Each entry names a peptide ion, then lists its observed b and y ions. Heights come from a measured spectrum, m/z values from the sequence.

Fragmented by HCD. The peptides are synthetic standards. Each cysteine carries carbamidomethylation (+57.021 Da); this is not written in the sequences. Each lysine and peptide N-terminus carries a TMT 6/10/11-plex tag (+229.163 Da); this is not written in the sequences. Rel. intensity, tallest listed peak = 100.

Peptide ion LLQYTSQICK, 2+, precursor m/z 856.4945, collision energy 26
343.254 93 b1+
376.276 37 y1+
456.338 100 b2+
536.306 43 y2+
584.397 45 b3+
649.390 18 y3+
747.460 28 b4+
777.449 13 y4+
848.508 51 b5+
864.481 29 y5+
935.540 10 b6+
965.529 43 y6+
1063.599 22 b7+
1128.592 42 y7+
1176.683 23 b8+
1256.651 43 y8+
1336.713 16 b9+
1369.735 41 y9+

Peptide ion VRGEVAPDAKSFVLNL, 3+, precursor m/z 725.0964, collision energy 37
132.102 13 y1+
246.145 28 y2+
329.239 6 b1+
336.206 36 b4++
359.229 4 y3+
385.740 21 b5++
421.258 42 b6++
527.298 73 b8++
562.817 9 b9++
671.404 19 b4+
741.446 36 b10++
770.472 15 b5+
784.962 42 b11++
841.509 28 b6+
858.496 100 b12++
908.030 84 b13++
964.572 24 b14++
1021.594 13 b15++
1053.589 25 b8+
1120.693 6 y8+

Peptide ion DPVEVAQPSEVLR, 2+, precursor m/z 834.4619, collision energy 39
175.119 25 y1+
288.203 4 y2+
345.197 100 b1+
387.271 11 y3+
442.250 6 b2+
516.314 2 y4+
541.318 9 b3+
670.361 25 b4+
700.399 15 y6+
769.429 13 b5+
828.457 4 y7+
840.466 13 b6+
899.495 12 y8+
968.525 14 b7+
998.563 11 y9+
1127.605 7 y10+
1226.674 3 y11+
1281.652 1 b10+
1323.727 44 y12+

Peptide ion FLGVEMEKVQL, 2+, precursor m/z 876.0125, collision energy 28
260.160 3 y2+
377.239 45 b1+
490.323 43 b2+
547.344 15 b3+
646.413 25 b4+
696.902 39 b8++
716.487 16 y4+
746.436 77 b9++
775.455 21 b5+
810.465 100 b10++
845.529 11 y5+
906.496 7 b6+
976.570 16 y6+
1035.538 11 b7+
1105.612 18 y7+
1204.681 5 y8+
1261.702 23 y9+
1374.786 13 y10+

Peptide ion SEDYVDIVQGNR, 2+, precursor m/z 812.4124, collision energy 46
175.119 36 y1+
289.162 4 y2+
317.202 18 b1+
346.183 9 y3+
446.245 18 b2+
474.242 7 y4+
561.272 100 b3+
573.310 6 y5+
686.394 31 y6+
724.335 40 b4+
801.421 3 y7+
823.404 9 b5+
900.490 2 y8+
938.430 64 b6+
1051.515 3 b7+
1063.553 6 y9+
1178.580 2 y10+

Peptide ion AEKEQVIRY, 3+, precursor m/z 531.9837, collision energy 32
458.779 33 b4++
522.808 100 b5++
572.342 100 b6++
628.884 67 b7++

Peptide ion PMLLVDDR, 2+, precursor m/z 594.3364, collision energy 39
175.119 56 y1+
290.146 100 y2+
405.173 2 y3+
458.263 15 b2+
504.241 2 y4+
571.348 22 b3+
617.325 3 y5+
684.432 18 b4+
730.409 2 y6+
783.500 5 b5+
861.450 2 y7+
898.527 21 b6+
1013.554 6 b7+

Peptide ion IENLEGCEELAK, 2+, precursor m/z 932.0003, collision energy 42
343.254 83 b1+
376.276 100 y1+
447.313 66 y2+
472.297 88 b2+
560.397 33 y3+
586.340 98 b3+
689.440 16 y4+
699.424 37 b4+
818.482 9 y5+
828.466 34 b5+
885.488 13 b6+
978.513 5 y6+
1035.534 16 y7+
1045.519 8 b7+
1164.577 7 y8+
1174.561 13 b8+
1277.661 3 y9+
1303.604 15 b9+
1391.704 2 y10+
1416.688 4 b10+
1487.725 1 b11+
1520.746 2 y11+

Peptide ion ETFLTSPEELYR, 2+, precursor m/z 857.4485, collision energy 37
175.119 97 y1+
338.182 16 y2+
359.213 100 b1+
451.266 47 y3+
460.260 64 b2+
580.309 49 y4+
607.329 76 b3+
709.352 5 y5+
720.413 72 b4+
806.404 35 y6+
821.461 53 b5+
893.436 32 y7+
908.493 61 b6+
994.484 45 y8+
1107.568 34 y9+
1134.588 19 b8+
1254.636 28 y10+
1263.631 27 b9+
1355.684 45 y11+
1376.715 6 b10+

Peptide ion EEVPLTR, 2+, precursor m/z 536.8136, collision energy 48
175.119 56 y1+
276.167 7 y2+
359.213 28 b1+
389.251 2 y3+
486.303 21 y4+
488.255 100 b2+
585.372 14 y5+
587.324 59 b3+
684.377 6 b4+
714.414 6 y6+
797.461 2 b5+

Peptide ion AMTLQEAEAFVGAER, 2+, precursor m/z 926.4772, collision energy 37
175.119 79 y1+
301.207 100 b1+
304.162 10 y2+
375.199 8 y3+
432.248 69 b2+
531.289 15 y5+
533.295 81 b3+
646.380 52 b4+
678.357 16 y6+
749.394 59 y7+
774.438 52 b5+
878.437 14 y8+
903.481 49 b6+
949.474 51 y9+
974.518 24 b7+
1078.516 31 y10+
1103.560 35 b8+
1174.598 31 b9+
1206.575 34 y11+
1319.659 29 y12+
1321.666 15 b10+
1420.734 36 b11+
1477.756 3 b12+
1548.793 2 b13+
1551.747 28 y14+
1677.836 10 b14+